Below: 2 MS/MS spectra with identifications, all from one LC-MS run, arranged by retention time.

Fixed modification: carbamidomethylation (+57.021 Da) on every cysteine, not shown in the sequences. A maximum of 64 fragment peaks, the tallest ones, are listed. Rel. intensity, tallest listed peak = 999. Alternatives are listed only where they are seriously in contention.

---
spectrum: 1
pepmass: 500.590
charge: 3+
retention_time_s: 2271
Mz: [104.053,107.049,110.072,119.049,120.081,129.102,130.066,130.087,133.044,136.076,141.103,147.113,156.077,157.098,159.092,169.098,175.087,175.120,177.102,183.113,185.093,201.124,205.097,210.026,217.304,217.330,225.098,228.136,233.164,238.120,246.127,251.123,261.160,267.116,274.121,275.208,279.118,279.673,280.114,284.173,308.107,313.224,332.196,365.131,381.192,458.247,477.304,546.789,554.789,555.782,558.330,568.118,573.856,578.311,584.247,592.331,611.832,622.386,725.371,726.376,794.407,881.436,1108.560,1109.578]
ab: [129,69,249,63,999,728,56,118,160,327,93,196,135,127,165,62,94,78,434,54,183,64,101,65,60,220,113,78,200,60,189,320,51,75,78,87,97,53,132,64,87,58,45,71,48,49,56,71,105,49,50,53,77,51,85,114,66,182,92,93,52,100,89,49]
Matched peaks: 147.113 [y1 +K], 275.208 [y2 +K], 477.304 [y4 +TT], 592.331 [y5 +D], 794.407 [y6 +W[+15.9949]], 881.436 [y7 +S], 1108.560 [y10 +GGL], 554.789 [y10++], 279.118 [b2 +MF], 129.102 [y1-H2O], 130.087 [y1-NH3], 251.123 [a2], 228.136 [internal IGG], 104.053 [imm. M], 120.081 [imm. F], 159.092 [imm. W]
Possible peptides:
1) MFIGGLSW[+15.9949]DTTKK, 90%

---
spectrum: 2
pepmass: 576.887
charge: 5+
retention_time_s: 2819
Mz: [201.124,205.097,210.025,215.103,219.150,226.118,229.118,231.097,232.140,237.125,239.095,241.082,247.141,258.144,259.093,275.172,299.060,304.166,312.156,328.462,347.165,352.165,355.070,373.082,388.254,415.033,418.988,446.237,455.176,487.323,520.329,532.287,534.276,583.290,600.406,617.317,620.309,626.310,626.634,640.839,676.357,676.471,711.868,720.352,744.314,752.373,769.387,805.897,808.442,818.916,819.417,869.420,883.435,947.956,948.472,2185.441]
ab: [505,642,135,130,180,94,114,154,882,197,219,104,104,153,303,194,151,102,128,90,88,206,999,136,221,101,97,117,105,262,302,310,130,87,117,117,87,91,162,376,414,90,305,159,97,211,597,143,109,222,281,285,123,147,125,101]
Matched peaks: 232.140 [y2 +GR], 347.165 [y3 +D], 446.237 [y4 +V], 808.442 [y7 +PHK], 640.839 [y11++], 676.357 [y12++ +A], 711.868 [y13++ +A], 769.387 [y14++ +D], 818.916 [y15++ +V], 883.435 [y16++ +E], 947.956 [y17++ +E], 205.097 [b2 +FG], 352.165 [b3 +F], 534.276 [b5-H2O], 869.420 [b8-H2O], 304.166 [internal GFV], 819.417 [y15++ M+1]
Possible peptides:
1) FGFVTYATVEEVDAAMNARPHKVDGR, 99%

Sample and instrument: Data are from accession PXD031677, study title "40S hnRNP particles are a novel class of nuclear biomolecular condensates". The sample was sourced from Homo sapiens. The protein sample was treated with trypsin for digestion.